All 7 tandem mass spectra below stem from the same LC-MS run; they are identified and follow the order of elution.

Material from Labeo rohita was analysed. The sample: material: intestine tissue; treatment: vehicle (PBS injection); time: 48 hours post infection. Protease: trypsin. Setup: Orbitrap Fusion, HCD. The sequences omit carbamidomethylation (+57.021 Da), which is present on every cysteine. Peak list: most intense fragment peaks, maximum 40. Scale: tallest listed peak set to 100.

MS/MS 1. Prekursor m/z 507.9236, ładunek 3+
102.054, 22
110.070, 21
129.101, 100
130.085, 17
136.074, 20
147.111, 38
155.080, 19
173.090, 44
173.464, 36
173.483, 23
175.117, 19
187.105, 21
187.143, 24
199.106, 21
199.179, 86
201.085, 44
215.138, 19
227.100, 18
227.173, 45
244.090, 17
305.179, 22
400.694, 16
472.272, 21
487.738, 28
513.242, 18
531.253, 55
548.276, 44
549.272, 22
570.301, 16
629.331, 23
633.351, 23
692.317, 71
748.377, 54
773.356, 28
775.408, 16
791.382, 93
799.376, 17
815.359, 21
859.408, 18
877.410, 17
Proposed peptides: {"KAFSNPEDTNLSAK": "90%"}
Calculated monoisotopic mass: 1520.7471 Da
Cleavages seen: 6 of 13
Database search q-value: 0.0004
Stretches of unproven order: K1-N5, T9-L11, S12-A13
Annotation: E immonium 102.054, y1-H2O 129.101, y1-NH3 130.085, y1 147.111, y3 305.179, y9++ 487.738, b5-NH3 531.253, b5 548.276, y6 633.351, y7 748.377, y8-H2O 859.408, y8 877.410

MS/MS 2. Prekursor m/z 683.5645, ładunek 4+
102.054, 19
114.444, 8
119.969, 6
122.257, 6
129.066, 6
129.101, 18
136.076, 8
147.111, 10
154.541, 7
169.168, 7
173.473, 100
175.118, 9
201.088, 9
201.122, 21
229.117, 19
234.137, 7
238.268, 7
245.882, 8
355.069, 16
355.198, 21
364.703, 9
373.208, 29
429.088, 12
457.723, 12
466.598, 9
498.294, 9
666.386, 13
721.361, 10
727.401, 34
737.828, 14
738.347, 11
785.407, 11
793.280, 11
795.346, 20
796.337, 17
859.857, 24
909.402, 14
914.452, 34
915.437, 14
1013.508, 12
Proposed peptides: {"VEEKVEAEVEDSSEEDAEPEKPEK": "90%"}
Calculated monoisotopic mass: 2730.2243 Da
Cleavages seen: 9 of 23
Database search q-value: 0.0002
Protein match: Protein disulfide-isomerase (H4Q32_005533, A0ABQ8N100)
Location: 33-56
Stretches of unproven order: V1-E2, E3-A7, S12-E18, P19-K21, P22-E23
Annotation: E immonium 102.054, y1-H2O 129.101, y1 147.111, int. EA 201.088, a2 201.122, b2 229.117, y3-H2O 355.198, y3 373.208, b8++ 457.723, y6 727.401, y13++ 737.828, b7 785.407, y14++ 795.346, y15++ 859.857, y16++ 909.402, b8 914.452, b9 1013.508

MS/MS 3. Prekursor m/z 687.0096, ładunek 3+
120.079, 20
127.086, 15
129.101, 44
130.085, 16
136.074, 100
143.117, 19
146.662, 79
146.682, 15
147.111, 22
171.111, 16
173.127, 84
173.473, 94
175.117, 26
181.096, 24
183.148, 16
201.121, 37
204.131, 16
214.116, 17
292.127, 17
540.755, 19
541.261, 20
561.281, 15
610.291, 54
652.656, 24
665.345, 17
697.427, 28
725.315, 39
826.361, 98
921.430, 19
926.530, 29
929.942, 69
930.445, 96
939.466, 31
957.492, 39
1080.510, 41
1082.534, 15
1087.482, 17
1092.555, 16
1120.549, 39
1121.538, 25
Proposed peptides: {"SLDSTRPVTYITDSNYAR": "90%"}
Calculated monoisotopic mass: 2058.0018 Da
Cleavages seen: 7 of 17
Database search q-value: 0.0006
Stretches of unproven order: S1-L2, D3-T9, S14-A17
Annotation: Y immonium 136.074, a2 173.127, y1 175.117, b2 201.121, y5 610.291, y6 725.315, y7 826.361, y8-H2O 921.430, y16++ 929.942, y16++ iso1 930.445, b9 957.492, a10 1092.555, b10 1120.549

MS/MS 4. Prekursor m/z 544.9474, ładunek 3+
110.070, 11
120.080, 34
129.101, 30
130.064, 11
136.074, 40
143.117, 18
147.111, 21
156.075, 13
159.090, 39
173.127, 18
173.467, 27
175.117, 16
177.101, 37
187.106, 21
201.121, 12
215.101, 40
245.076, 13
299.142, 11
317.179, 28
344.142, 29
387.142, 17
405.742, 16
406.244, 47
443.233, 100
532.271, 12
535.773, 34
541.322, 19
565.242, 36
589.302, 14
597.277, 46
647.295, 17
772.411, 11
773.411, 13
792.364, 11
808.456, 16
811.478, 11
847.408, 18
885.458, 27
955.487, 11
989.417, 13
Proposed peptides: {"KLGELWNNLSDSEK": "90%"}
Calculated monoisotopic mass: 1631.8155 Da
Cleavages seen: 4 of 13
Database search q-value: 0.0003
Stretches of unproven order: K1-N7, S10-E13
Annotation: y1-H2O 129.101, y1 147.111, W immonium 159.090, y5 565.242, y7 792.364, b8 955.487

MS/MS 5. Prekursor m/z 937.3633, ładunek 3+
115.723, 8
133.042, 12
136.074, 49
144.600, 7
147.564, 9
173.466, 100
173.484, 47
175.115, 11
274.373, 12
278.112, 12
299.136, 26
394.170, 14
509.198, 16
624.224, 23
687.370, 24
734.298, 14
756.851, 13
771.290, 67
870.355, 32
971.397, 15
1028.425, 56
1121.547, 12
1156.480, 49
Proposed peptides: {"YYNCAGGNTYENSCGAGTVFDDSCK": "90%"}
Calculated monoisotopic mass: 2809.0690 Da
Cleavages seen: 8 of 24
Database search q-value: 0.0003
Protein match: chitinase (H4Q32_025106, A0ABQ8L980)
Location: 440-464
Stretches of unproven order: Y1-C14, G15-A16, S23-K25
Annotation: C(cam) immonium 133.042, Y immonium 136.074, int. YN 278.112, a2 299.136, y3 394.170, y4 509.198, y5 624.224, y6 771.290, y7 870.355, y8 971.397, y9 1028.425, y11 1156.480

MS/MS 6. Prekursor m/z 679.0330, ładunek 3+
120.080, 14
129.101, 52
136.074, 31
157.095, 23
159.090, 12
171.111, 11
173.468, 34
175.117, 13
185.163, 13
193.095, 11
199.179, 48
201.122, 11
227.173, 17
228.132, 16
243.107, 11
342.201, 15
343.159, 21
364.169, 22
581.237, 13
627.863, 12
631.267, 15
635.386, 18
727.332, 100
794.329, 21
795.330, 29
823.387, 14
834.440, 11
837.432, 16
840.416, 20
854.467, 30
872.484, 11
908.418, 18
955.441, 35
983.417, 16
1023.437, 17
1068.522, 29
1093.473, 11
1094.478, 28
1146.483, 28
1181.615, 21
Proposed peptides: {"LINQGASAVILDLPSSDGHK": "90%"}
Calculated monoisotopic mass: 2034.0746 Da
Cleavages seen: 6 of 19
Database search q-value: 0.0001
Protein match: 3-hydroxyacyl-CoA dehydrogenase type-2 (ROHU_020975, A0A498LBK9)
Location: 20-39
Stretches of unproven order: N3-V9, P14-K20
Annotation: y1-H2O 129.101, a2 199.179, b2 227.173, int. ILD 342.201, y7++ 364.169, y7 727.332, y8-NH3 823.387, b9-NH3 837.432, y8 840.416, b9 854.467, y9 955.441, y10 1068.522, y11 1181.615

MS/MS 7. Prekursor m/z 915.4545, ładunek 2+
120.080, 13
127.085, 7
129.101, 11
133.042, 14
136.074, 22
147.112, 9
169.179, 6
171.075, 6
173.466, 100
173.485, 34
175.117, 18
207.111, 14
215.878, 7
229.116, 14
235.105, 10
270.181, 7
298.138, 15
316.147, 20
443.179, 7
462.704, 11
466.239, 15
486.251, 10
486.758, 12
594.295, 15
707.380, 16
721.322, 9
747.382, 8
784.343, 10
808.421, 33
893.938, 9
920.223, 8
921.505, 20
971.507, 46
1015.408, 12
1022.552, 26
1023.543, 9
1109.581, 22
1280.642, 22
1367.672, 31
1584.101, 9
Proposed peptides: {"LDSFSGNSTLTLQQYR": "99%"}
Calculated monoisotopic mass: 1828.8955 Da
Cleavages seen: 12 of 15
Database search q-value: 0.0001
Protein match: Acyl-CoA dehydrogenase family member 11 (ROHU_019412, A0A498N594)
Location: 27-42
Stretches of unproven order: L1-D2, G6-N7, Q14-Y15
Annotation: F immonium 120.080, Y immonium 136.074, y1 175.117, int. SF-CO 207.111, b2 229.116, int. SF 235.105, b3-H2O 298.138, b3 316.147, y3 466.239, y4 594.295, y5 707.380, y6 808.421, y7 921.505, y8 1022.552, y9 1109.581, y11 1280.642, y12 1367.672